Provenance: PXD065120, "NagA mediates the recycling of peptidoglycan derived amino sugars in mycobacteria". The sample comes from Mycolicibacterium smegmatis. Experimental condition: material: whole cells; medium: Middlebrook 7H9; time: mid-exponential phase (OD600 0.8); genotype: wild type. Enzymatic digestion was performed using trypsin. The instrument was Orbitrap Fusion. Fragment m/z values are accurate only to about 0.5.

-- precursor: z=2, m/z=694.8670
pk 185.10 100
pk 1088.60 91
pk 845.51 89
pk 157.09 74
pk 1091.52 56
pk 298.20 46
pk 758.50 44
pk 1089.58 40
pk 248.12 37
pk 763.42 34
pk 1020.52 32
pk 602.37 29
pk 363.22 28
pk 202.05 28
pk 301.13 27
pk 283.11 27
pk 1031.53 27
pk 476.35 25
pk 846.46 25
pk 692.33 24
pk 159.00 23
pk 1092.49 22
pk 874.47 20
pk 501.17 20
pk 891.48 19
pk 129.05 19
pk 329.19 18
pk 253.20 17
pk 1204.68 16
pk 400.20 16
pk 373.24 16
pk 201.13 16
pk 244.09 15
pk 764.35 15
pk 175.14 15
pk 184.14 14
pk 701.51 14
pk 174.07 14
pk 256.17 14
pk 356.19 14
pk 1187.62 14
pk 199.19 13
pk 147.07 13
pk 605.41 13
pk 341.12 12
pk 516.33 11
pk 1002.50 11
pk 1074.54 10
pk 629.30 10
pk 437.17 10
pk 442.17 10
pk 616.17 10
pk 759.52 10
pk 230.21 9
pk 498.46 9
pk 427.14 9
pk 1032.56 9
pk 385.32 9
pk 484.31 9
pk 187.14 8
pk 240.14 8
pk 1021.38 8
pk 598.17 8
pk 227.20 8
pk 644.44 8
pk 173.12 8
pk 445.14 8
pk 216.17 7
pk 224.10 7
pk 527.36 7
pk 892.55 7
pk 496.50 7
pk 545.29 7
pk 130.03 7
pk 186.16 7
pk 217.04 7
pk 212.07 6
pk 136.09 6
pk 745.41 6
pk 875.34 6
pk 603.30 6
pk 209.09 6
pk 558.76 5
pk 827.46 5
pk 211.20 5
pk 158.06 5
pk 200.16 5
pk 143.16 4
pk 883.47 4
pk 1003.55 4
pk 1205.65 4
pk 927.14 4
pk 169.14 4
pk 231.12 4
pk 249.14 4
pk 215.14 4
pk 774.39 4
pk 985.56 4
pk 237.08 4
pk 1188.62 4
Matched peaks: y1-H2O = 129.05 | y1 = 147.07 | a2 = 157.09 | b2 = 185.10 | y2-H2O = 230.21 | y2 = 248.12 | b3 = 298.20 | y3 = 363.22 | y4 = 476.35 | y5 = 605.41 | y6 = 692.33 | y7-H2O = 745.41 | y7 = 763.42 | y7 13C = 764.35 | y8-NH3 = 874.47 | y8-NH3 13C = 875.34 | y8 = 891.48 | y8 13C = 892.55 | y9-H2O = 1002.50 | y9 = 1020.52 | y9 13C = 1021.38 | y10-NH3 = 1074.54 | y10 = 1091.52 | y10 13C = 1092.49 | y11-NH3 = 1187.62 | y11-NH3 13C = 1188.62 | y11 = 1204.68 | y11 13C = 1205.65
ID: ALIAEQASEIDTK (prob. 99%)
PTMs: none
Elemental formula: C59H101N15O23
Monoisotopic mass: 1387.7195 Da
Mass error: -0.0 ppm
Matched intensity: 40%
Bonds covered: 11 of 12
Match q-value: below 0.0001
From protein: UDP-galactopyranose mutase (glf, I7GAR6)
Taxon: Mycolicibacterium smegmatis
Precursor neutral mass: 1387.719 Da
Stretches of unproven order: A1-L2